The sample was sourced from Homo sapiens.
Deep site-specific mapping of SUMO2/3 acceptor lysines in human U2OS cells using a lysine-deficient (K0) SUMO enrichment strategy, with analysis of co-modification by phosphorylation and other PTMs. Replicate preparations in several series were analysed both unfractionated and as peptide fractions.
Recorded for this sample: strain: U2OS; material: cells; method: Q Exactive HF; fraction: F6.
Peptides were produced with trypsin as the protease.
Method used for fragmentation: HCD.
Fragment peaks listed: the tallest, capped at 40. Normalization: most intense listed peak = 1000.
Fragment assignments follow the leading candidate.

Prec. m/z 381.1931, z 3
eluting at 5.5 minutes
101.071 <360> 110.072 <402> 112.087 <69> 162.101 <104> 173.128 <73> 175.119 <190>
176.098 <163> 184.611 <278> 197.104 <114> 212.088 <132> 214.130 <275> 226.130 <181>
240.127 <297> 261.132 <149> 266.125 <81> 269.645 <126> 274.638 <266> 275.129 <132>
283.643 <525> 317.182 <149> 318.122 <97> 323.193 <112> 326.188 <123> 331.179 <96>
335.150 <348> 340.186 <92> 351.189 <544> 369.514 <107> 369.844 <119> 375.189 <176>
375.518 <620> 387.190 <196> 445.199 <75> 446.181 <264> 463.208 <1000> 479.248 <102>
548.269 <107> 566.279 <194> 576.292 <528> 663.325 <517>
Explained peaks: y1 175.12, y2 335.15, y3 463.21, y4 576.29, y5 663.33, b2 214.13, b3 351.19, b3++ 176.10, b4 479.25, b4++ 240.13, b5 566.28, b5++ 283.64, b6++ 340.19, y2-NH3 318.12, y3-H2O 445.20, y3-NH3 446.18, y6-H2O++ 387.19, b2-NH3 197.10, b5-H2O 548.27, b5-H2O++ 274.64, b5-NH3++ 275.13, b6-H2O++ 331.18, a3 323.19, prec-H2O+++ 375.19, prec-NH3+++ 375.52, internal HQ 266.13, Q immonium 101.07, H immonium 110.07, R-NH3 immonium 112.09
First choice: GRHQSLQC(+57.02)R [99%]
Modifications: carbamidomethylation on C8
Precursor error: +0.4 ppm
Matched intensity: 84%
Species: Homo sapiens